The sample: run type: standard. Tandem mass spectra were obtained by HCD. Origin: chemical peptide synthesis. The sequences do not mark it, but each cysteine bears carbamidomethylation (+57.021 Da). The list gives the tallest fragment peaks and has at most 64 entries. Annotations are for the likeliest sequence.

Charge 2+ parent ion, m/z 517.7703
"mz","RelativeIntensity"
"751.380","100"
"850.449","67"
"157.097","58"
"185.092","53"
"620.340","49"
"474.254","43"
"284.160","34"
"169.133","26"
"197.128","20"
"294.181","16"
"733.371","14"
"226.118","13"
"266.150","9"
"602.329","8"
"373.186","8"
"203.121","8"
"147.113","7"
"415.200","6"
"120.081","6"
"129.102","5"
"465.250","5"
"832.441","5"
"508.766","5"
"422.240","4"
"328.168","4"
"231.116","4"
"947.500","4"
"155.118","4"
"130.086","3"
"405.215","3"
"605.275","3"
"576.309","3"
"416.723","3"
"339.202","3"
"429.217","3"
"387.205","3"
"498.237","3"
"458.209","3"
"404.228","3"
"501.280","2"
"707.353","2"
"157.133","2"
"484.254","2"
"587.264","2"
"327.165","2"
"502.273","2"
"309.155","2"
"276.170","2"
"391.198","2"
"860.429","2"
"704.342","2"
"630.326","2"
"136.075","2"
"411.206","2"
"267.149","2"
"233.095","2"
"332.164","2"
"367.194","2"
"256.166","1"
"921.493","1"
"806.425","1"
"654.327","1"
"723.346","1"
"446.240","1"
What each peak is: 147.113 y1 +K | 294.181 y2 +F | 422.240 y3 +Q | 620.340 y5 +TP | 751.380 y6 +M | 850.449 y7 +V | 947.500 y8 +P | 474.254 y8++ | 185.092 b2 +SP | 284.160 b3 +V | 415.200 b4 +M | 129.102 y1-H2O | 130.086 y1-NH3 | 276.170 y2-H2O | 404.228 y3-H2O | 405.215 y3-NH3 | 501.280 y4-H2O | 602.329 y5-H2O | 733.371 y6-H2O | 832.441 y7-H2O | 416.723 y7-H2O++ | 465.250 y8-H2O++ | 266.150 b3-H2O | 498.237 b5-H2O | 723.346 b7-H2O | 157.097 a2 | 256.166 a3 | 387.205 a4 | 508.766 precursor-H2O++ | 169.133 internal PV-CO | 197.128 internal PV | 203.121 internal VM-CO | 226.118 internal PQ | 231.116 internal VM | 233.095 internal MT | 309.155 internal TPQ-H2O | 327.165 internal TPQ | 328.168 internal PVM | 332.164 internal VMT | 373.186 internal PQF | 429.217 internal PVMT | 458.209 internal MTPQ | 654.327 internal PVMTPQ | 120.081 imm. F
Peptide candidates: {"SPVMTPQFK": 0.99}
Mass error: -0.6 ppm | Matched intensity: 94% | Order taken from the database: T5-P6